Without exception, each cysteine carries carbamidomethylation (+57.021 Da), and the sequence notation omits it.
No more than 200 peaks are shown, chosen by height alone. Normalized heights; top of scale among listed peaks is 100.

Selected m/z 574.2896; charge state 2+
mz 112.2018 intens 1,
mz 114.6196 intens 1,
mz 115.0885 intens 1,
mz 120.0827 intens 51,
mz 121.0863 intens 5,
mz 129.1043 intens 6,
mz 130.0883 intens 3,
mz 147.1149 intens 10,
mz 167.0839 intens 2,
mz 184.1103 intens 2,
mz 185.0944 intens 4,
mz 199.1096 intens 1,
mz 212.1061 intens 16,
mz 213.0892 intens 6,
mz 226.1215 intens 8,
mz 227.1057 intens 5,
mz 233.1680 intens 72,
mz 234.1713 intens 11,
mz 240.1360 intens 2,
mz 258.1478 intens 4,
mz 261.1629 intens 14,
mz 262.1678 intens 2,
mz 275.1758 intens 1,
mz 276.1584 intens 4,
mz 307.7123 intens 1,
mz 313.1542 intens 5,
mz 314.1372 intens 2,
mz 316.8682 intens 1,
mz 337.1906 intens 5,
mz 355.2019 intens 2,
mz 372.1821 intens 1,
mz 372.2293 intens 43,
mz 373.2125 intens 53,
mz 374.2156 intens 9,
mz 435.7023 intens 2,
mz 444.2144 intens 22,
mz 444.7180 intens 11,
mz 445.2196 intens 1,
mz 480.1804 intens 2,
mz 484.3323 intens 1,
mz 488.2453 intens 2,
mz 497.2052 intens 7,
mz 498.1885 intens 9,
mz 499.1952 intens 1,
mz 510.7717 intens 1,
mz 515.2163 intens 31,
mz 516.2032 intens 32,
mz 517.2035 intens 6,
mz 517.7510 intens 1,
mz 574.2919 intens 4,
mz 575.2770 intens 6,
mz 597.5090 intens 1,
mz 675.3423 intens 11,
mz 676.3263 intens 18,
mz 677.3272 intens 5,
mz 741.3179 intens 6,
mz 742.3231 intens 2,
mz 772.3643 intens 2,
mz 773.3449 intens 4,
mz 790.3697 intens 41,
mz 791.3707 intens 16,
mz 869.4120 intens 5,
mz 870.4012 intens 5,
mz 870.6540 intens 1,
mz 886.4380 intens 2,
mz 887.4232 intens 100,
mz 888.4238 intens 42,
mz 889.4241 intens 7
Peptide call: LFPNTSDPQ[+0.9840]K, 0.95
Molecular formula: C51H78N12O18; Monoisotopic mass: 1146.5557 Da; Error: +7.8 ppm; Explained intensity: 79%; Protein match: Mucin-15 (MUC15, Q8N387); Residues whose order the peaks leave open: T5-S6
Annotation:
| m/z | ion |
|---|---|
| 120.0827 | immonium F |
| 121.0863 | immonium F iso1 |
| 129.1043 | y1-H2O |
| 130.0883 | y1-NH3 |
| 147.1149 | y1 |
| 184.1103 | internal-PN-CO |
| 185.0944 | internal-DP-CO |
| 199.1096 | internal-PQ[+0.9840]-CO |
| 212.1061 | internal-PN |
| 213.0892 | internal-DP |
| 227.1057 | internal-PQ[+0.9840] |
| 233.1680 | a2 |
| 234.1713 | a2 iso1 |
| 258.1478 | y2-H2O |
| 261.1629 | b2 |
| 262.1678 | b2 iso1 |
| 276.1584 | y2 |
| 313.1542 | internal-PNT |
| 355.2019 | y3-H2O |
| 373.2125 | y3 |
| 374.2156 | y3 iso1 |
| 435.7023 | y8-NH3²⁺ |
| 444.2144 | y8²⁺ |
| 444.7180 | y8²⁺ iso1 |
| 445.2196 | y8²⁺ iso2 |
| 488.2453 | y4 |
| 515.2163 | internal-PNTSD |
| 517.7510 | y9²⁺ |
| 574.2919 | p²⁺ |
| 676.3263 | y6 |
| 677.3272 | y6 iso1 |
| 772.3643 | y7-H2O |
| 773.3449 | y7-NH3 |
| 790.3697 | y7 |
| 791.3707 | y7 iso1 |
| 869.4120 | y8-H2O |
| 870.4012 | y8-NH3 |
| 887.4232 | y8 |
| 888.4238 | y8 iso1 |
| 889.4241 | y8 iso2 |

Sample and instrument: Taxon: Homo sapiens. Digestion of the proteins employed trypsin. Frag. method: HCD.